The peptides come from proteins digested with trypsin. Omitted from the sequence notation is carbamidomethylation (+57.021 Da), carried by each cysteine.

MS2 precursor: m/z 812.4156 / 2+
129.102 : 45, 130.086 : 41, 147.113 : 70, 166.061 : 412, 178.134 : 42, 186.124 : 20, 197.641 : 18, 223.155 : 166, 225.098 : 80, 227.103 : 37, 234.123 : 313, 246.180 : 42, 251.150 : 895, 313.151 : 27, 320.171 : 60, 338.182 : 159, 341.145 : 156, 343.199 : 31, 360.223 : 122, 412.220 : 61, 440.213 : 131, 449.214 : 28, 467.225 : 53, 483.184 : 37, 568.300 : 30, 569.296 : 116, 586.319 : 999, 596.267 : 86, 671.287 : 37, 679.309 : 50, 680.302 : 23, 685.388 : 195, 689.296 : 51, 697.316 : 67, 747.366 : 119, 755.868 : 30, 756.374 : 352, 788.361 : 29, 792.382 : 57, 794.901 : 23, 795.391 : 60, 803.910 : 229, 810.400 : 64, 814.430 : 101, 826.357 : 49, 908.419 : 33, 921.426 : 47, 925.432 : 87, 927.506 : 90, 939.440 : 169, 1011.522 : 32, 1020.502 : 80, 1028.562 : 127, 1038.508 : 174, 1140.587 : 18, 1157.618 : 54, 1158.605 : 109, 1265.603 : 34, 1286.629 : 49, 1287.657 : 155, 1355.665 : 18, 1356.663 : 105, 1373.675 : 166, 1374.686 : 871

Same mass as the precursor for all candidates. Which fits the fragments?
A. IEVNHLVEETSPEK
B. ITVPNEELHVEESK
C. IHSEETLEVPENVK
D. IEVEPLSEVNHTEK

C, which is IHSEETLEVPENVK. Matches among the b and y ions: 2 for A, 2 for B, 18 for C and 3 for D.

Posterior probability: 99%
Matched peaks: 129.102: y1-H2O | 130.086: y1-NH3 | 147.113: y1 | 223.155: a2 | 225.098: internal HS | 227.103: internal PE | 246.180: y2 | 251.150: b2 | 320.171: b3-H2O | 338.182: b3 | 341.145: internal PEN | 343.199: y3-NH3 | 360.223: y3 | 440.213: internal VPEN | 449.214: b4-H2O | 467.225: b4 | 483.184: internal HSEE | 569.296: y5-NH3 | 586.319: y5 | 596.267: b5 | 679.309: b6-H2O | 685.388: y6 | 697.316: b6 | 747.366: y13-NH3++ | 755.868: y13++ | 792.382: b7-H2O | 810.400: b7 | 814.430: y7 | 921.426: b8-H2O | 927.506: y8 | 939.440: b8 | 1020.502: b9-H2O | 1028.562: y9 | 1038.508: b9 | 1140.587: y10-NH3 | 1355.665: y12-H2O | 1356.663: y12-NH3 | 1373.675: y12